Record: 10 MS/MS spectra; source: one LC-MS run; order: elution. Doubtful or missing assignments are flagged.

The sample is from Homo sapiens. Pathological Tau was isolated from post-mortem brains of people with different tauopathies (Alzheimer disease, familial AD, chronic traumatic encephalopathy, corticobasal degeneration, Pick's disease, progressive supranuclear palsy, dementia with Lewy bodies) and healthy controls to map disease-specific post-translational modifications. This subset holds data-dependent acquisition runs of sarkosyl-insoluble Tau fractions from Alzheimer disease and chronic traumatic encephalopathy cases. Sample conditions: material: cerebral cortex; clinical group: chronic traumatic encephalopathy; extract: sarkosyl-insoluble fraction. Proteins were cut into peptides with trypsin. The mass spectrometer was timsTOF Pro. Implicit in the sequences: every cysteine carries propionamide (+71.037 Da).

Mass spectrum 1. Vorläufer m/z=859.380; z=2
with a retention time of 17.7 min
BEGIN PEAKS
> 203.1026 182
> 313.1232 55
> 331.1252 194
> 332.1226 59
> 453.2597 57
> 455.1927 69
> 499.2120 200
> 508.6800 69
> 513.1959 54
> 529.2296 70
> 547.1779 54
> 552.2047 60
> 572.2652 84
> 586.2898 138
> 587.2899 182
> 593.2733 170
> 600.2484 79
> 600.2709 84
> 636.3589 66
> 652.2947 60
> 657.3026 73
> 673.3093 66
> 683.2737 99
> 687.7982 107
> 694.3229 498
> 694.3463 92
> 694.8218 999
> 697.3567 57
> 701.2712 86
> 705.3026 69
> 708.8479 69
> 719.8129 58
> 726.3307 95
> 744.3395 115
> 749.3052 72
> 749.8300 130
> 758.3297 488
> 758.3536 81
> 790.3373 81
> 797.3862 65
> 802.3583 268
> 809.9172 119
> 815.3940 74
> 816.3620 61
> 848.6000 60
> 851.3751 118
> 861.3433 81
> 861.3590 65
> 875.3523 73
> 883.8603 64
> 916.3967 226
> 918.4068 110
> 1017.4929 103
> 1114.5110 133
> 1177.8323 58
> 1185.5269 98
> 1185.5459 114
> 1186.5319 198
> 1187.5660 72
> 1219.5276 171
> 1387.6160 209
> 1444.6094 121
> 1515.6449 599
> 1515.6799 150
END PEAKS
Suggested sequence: SDGAPASDSKPGSSEAAPS - probable, 90%
Chemical formula: C68H108N20O32 | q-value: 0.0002 | Protein's organism: Homo sapiens | Termini: one end was not made by the enzyme | Order not shown by the fragments: S1-D2, G3-A4, P5-A6, S7-D8, S9-K10, G12-A16, P18-S19
Peaks accounted for:
y2 203.1026
y8 705.3026
y9 802.3583
y11 1017.4929
y13 1219.5276
y15 1387.6160
y15^2+ 694.3229
y17 1515.6799
y17^2+ 758.3536
b4 331.1252
b6 499.2120
b8 701.2712
b10 916.3967
b16 1444.6094
b17 1515.6449
b17^2+ 758.3297
y12-H2O 1114.5110
b8-H2O 683.2737
b17-NH3^2+ 749.8300

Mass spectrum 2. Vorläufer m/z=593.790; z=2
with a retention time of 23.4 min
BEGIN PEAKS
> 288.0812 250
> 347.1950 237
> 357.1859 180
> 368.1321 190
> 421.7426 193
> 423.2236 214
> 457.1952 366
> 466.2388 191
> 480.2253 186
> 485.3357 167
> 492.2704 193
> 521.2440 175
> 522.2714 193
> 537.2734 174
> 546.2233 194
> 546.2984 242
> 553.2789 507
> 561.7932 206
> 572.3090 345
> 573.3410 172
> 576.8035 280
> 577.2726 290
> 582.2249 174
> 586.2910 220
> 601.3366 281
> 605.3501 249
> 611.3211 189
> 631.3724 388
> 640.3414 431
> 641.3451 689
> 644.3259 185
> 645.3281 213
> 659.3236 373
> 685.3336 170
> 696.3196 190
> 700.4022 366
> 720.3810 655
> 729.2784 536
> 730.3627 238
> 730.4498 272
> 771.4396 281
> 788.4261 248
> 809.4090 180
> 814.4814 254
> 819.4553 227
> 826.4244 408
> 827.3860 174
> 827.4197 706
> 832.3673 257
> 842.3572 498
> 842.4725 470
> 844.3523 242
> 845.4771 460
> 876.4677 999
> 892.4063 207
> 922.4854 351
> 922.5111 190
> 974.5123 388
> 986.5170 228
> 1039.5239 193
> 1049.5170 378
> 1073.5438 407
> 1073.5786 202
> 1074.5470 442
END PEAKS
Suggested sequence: M(ox)YGVDLHHAK - confident, 99%
Chemical formula: C52H79N15O15S | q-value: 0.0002 | Termini: one end was not made by the enzyme | Order not shown by the fragments: H8-K10
Peaks accounted for:
y4 492.2704
y5 605.3501
y6 720.3810
y7 819.4553
y8 876.4677
y9 1039.5239
b3 368.1321
b5 582.2249
b7 832.3673
precursor-CH4SO^2+ 561.7932

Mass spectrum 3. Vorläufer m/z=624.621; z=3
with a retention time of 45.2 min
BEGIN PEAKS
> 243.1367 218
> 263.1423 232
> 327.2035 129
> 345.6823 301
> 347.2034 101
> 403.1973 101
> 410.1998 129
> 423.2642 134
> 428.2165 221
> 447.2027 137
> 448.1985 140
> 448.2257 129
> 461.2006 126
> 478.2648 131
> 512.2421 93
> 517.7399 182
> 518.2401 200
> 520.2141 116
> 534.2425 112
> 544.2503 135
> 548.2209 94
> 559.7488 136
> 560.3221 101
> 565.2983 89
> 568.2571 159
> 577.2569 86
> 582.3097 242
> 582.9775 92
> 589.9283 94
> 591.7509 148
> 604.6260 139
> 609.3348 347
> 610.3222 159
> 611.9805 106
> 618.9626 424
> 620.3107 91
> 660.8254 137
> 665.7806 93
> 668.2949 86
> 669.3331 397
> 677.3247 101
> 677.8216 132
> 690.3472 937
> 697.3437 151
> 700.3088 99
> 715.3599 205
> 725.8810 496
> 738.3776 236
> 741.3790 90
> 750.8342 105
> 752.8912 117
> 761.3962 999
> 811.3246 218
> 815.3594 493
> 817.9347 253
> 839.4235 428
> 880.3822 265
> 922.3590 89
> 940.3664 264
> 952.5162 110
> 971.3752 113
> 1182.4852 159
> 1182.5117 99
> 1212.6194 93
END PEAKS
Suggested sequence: LEEM(ox)GFKDTDPDSKPF - likely, 80%; else another sequence or form - unlikely, 20%
Peaks accounted for:
y2 263.1423
y4 478.2648
y6 690.3472
y6^2+ 345.6823
y7^2+ 403.1973
y12^2+ 677.3247
y13^2+ 750.8342
y14^2+ 815.3594
b2 243.1367
b9^2+ 534.2425
b10 1182.4852
b10^2+ 591.7509
internal PDSK 428.2165
y12^2+ iso1 677.8216

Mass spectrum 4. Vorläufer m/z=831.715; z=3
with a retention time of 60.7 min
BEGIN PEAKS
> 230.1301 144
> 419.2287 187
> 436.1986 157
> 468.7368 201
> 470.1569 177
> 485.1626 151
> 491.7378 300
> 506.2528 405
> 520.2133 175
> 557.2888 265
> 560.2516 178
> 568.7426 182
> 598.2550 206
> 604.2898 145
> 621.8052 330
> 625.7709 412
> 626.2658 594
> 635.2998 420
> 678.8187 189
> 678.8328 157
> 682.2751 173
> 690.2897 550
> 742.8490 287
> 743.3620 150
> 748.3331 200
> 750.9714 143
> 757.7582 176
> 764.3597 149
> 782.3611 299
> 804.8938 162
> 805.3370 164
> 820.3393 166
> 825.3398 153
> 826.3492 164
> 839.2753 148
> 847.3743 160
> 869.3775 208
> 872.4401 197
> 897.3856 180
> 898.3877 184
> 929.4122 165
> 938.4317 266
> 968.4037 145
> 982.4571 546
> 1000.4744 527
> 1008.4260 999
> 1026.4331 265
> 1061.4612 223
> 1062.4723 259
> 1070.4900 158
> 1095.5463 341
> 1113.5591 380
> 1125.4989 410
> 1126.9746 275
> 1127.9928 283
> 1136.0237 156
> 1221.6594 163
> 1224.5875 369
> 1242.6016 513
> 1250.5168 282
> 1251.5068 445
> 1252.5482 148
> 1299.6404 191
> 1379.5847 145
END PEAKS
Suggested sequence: EIETYHNLLEGGQ(-nh3)EDFESSGAGK - likely, 75%; else another sequence or form - unlikely, 25%
Peaks accounted for:
y5 419.2287
y6 506.2528
y7 635.2998
y8 782.3611
y9 897.3856
y10 1026.4331
y13 1251.5068
y13^2+ 626.2658
y18^2+ 929.4122
y20^2+ 1061.4612
b8 1000.4744
b9 1113.5591
b9^2+ 557.2888
b10 1242.6016
b10^2+ 621.8052
b11 1299.6404
b12^2+ 678.8187
y8-H2O 764.3597
y10-H2O 1008.4260
y14-NH3^2+ 682.2751
b7-H2O 869.3775
b8-H2O 982.4571
b8-H2O^2+ 491.7378
b9-H2O 1095.5463
b10-H2O 1224.5875
b15-H2O^2+ 847.3743
y9 iso1 898.3877

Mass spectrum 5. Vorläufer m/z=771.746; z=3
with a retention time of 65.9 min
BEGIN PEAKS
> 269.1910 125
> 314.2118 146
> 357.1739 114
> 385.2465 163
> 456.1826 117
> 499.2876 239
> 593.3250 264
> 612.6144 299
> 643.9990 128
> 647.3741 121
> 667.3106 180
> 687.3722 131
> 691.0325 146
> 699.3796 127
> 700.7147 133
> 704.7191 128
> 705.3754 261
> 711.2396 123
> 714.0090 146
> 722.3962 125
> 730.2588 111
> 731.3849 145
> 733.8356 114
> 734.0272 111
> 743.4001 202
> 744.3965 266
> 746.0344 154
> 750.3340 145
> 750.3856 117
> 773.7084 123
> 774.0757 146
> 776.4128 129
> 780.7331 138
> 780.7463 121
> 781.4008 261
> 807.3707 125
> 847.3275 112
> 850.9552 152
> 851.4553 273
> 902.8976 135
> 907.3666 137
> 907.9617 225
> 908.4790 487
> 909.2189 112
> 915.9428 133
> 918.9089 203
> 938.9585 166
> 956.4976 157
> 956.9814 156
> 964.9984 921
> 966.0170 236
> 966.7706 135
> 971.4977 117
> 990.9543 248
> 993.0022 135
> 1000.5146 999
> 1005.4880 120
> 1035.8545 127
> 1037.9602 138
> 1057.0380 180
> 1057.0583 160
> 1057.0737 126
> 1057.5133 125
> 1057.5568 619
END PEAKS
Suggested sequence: SLLANDTLNIVASDHRPFTTK - likely, 80%; else another sequence or form - unlikely, 20%
Peaks accounted for:
y5 593.3250
y13^2+ 743.4001
y16^2+ 907.9617
y17^2+ 964.9984
y18^2+ 1000.5146
y19^2+ 1057.0583
b3 314.2118
b4 385.2465
b5 499.2876
y17-NH3^2+ 956.4976

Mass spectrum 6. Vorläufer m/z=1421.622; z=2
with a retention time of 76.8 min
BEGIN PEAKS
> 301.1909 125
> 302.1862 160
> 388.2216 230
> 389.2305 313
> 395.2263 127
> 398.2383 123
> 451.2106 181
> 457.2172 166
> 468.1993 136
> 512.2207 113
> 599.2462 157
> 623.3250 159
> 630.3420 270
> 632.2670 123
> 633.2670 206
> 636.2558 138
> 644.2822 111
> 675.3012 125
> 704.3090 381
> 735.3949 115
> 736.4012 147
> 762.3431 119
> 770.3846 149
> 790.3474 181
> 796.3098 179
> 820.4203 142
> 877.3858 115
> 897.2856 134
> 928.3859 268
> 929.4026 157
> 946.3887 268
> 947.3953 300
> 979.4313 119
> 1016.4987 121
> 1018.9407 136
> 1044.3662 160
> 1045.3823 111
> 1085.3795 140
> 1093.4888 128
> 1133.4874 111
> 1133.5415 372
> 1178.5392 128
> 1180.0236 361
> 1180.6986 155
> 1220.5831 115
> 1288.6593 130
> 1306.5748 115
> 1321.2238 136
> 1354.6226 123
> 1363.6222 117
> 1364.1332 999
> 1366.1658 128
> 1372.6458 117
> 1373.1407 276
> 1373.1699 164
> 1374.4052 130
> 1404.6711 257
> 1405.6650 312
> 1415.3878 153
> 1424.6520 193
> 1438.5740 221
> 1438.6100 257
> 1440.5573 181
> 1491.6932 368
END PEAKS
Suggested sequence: AYSYFASSS(ph)PPLSPSSPSESPTFSPGK - probable, 85%; else another sequence or form - unlikely, 15%
Chemical formula: C125H181N28O46P | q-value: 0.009 | Protein's organism: Homo sapiens | Order not shown by the fragments: A1-F5, A6-S7, P10-L12, P14-S15, P17-E19, S20-F23, P25-K27
Peaks accounted for:
y3 301.1909
y4 388.2216
y8 820.4203
y11 1133.5415
y12 1220.5831
y14 1404.6711
y15 1491.6932
b5 632.2670
b7 790.3474
b8 877.3858
b9 1044.3662
b13 1438.6100
b9-H3PO4 946.3887
precursor-H3PO4^2+ 1372.6458
b9-H3PO4 iso1 947.3953
precursor-H3PO4^2+ iso1 1373.1407
y14 iso1 1405.6650

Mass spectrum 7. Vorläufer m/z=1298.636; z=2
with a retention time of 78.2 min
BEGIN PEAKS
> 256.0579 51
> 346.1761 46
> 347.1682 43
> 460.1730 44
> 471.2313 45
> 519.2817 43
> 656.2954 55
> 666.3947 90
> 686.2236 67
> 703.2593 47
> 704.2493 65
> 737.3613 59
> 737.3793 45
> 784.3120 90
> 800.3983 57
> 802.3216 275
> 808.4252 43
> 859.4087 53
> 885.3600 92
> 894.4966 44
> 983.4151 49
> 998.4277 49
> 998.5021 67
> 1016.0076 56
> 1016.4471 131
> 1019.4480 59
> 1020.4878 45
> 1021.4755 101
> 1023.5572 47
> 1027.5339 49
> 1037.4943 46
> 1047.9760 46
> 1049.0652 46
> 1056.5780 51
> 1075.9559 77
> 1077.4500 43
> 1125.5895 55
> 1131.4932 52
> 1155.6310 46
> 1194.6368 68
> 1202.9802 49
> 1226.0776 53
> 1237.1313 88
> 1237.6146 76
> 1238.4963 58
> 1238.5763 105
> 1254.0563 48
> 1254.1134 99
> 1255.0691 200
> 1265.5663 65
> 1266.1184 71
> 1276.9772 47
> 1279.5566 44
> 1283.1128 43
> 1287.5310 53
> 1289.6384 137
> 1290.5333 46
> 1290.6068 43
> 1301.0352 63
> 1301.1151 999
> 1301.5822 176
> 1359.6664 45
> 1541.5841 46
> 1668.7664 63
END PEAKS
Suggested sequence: DQTDDQVTIDSALATQK(succ)YSVAVK - unlikely, 25%; else DQTDDQVTIDSALATQKYSVAVK(succ) - unlikely, 15%; else another sequence or form - possible, 60%
The peaks do not settle the modification site.
Peaks accounted for (best match):
y6 666.3947
y7 894.4966
y10 1194.6368
b4 460.1730
b6 703.2593
b7 802.3216
b9 1016.4471
b10 1131.4932
b6-NH3 686.2236
b7-H2O 784.3120
b8-H2O 885.3600
b9-H2O 998.4277
precursor-H2O^2+ 1289.6384

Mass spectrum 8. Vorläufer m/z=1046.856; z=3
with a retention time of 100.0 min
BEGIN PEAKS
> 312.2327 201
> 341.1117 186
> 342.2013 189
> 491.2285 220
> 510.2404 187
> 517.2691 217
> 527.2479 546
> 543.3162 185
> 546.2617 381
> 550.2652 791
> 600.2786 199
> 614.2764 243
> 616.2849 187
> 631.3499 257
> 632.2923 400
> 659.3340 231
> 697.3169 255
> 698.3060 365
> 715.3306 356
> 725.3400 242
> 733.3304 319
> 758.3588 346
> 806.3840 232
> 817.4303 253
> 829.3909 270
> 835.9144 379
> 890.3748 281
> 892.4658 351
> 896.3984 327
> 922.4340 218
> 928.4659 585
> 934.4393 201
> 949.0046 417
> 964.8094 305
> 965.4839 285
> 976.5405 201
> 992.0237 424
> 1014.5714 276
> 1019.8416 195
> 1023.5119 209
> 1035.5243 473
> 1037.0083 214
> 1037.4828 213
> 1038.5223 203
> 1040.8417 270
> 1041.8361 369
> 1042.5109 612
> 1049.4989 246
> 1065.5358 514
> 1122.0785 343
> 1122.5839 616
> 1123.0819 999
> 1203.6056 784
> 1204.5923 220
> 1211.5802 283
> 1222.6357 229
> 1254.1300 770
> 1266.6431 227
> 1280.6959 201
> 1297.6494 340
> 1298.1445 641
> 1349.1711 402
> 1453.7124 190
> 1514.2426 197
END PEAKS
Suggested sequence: LDTNTSTYLM(ox)SLLANDTLNIVASDHRPF - probable, 90%
Chemical formula: C136H216N36O47S | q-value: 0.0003 | Protein's organism: Homo sapiens | Termini: one end was not made by the enzyme | Order not shown by the fragments: L1-T5, S11-I20, S23-F28
Peaks accounted for:
y6 758.3588
y7 829.3909
y8 928.4659
y18^2+ 992.0237
y19^2+ 1065.5358
y20^2+ 1122.0785
y21^2+ 1203.6056
y22^2+ 1254.1300
y23^2+ 1297.6494
b6 632.2923
b7 733.3304
b8 896.3984
b5-H2O 527.2479
b6-H2O 614.2764
b7-H2O 715.3306
precursor-H2O^3+ 1040.8417
y20^2+ iso1 1122.5839
y20^2+ iso2 1123.0819
y23^2+ iso1 1298.1445

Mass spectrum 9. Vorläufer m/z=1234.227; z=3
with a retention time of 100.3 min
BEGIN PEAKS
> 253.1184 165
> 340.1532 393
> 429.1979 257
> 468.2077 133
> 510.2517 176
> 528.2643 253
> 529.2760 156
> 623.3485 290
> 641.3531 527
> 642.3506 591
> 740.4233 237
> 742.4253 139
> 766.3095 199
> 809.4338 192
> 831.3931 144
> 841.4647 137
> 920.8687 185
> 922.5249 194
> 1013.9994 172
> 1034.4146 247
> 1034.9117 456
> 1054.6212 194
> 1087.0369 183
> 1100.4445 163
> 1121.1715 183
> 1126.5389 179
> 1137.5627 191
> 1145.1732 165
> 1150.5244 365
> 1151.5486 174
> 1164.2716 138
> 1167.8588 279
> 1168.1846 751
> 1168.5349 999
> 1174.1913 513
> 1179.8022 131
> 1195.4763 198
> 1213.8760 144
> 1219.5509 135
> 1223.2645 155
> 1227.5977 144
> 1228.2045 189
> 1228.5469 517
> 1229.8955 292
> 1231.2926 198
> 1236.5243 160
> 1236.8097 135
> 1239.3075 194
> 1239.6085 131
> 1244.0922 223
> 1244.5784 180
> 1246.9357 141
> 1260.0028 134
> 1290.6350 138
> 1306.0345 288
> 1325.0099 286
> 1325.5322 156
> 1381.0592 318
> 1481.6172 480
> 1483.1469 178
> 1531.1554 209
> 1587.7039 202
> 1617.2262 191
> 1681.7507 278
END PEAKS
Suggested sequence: EALDVIVSLLEEHGQGGNYFEDANSCHSFQSAY - probable, 90%
Chemical formula: C161H234N42O57S | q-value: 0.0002 | Protein's organism: Homo sapiens | Termini: one end was not made by the enzyme | Order not shown by the fragments: E1-D4, S8-L9, L10-E11, H13-Q15, G16-A23, S25-F29, A32-Y33
Peaks accounted for:
y2 253.1184
y3 340.1532
y4 468.2077
y9 1100.4445
y18^2+ 1034.4146
y21^2+ 1195.4763
y22^2+ 1260.0028
y24^2+ 1381.0592
b4 429.1979
b5 528.2643
b6 641.3531
b7 740.4233
b23^2+ 1244.0922
b29^2+ 1617.2262
b5-H2O 510.2517
b6-H2O 623.3485
b8-H2O 809.4338
b9-H2O 922.5249
precursor-H2O^3+ 1228.2045
precursor-NH3^3+ 1228.5469
y18^2+ iso1 1034.9117

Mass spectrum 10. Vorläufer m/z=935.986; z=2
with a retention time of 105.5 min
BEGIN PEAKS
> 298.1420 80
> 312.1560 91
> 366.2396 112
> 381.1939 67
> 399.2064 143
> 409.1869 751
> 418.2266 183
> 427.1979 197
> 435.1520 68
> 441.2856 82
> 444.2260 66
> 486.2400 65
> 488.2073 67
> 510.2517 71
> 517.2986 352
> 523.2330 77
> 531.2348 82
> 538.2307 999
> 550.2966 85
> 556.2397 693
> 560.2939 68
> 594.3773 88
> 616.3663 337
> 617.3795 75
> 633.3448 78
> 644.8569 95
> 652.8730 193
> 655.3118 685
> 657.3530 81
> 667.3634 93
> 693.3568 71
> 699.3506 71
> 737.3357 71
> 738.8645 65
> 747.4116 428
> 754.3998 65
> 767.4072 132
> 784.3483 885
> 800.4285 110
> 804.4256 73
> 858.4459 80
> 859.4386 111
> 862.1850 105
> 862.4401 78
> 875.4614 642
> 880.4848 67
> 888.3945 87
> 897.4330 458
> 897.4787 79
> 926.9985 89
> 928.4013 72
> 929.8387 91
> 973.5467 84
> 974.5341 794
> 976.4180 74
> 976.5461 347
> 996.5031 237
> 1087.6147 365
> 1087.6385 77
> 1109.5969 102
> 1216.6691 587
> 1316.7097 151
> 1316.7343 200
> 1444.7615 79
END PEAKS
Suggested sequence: none found